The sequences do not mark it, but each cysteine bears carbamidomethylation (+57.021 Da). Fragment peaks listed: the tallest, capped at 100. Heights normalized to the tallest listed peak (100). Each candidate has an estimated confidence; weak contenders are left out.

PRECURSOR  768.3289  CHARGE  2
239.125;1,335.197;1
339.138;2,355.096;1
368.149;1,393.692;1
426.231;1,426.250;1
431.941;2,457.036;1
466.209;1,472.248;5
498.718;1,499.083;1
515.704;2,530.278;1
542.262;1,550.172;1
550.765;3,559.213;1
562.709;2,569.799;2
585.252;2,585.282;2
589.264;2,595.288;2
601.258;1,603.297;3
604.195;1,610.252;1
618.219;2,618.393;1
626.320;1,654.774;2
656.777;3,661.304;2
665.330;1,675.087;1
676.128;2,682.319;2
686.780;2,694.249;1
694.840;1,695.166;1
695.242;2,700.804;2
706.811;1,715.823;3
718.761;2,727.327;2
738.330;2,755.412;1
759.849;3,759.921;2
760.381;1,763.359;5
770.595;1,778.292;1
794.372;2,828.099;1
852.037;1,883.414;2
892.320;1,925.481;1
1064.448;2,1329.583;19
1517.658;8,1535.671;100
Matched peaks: 335.20 -> y3, 339.14 -> b3, 472.25 -> y4, 585.25 -> b5-H2O, 626.32 -> y6-H2O, 656.78 -> b11-NH3^2+, 706.81 -> b12-H2O^2+, 715.82 -> b12^2+, 892.32 -> b7, 1329.58 -> b11
Putative IDs:
1) HNSYTCEATHKTS	98%
Molecular formula: C62H94N20O24S; Calculated mass: 1534.6471 Da; Precursor mass error: -2.5 ppm; Bonds covered: 6 of 12; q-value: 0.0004

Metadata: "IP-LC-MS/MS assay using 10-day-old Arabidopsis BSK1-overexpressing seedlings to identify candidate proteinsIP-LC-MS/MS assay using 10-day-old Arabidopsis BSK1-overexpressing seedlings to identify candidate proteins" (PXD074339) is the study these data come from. In terms of species, the sample is from Arabidopsis thaliana. Sample conditions: material: seedlings; time: 10 days; extract: anti-GFP immunoprecipitation. Digestion was done with trypsin. Instrument and fragmentation method: timsTOF Pro, CID.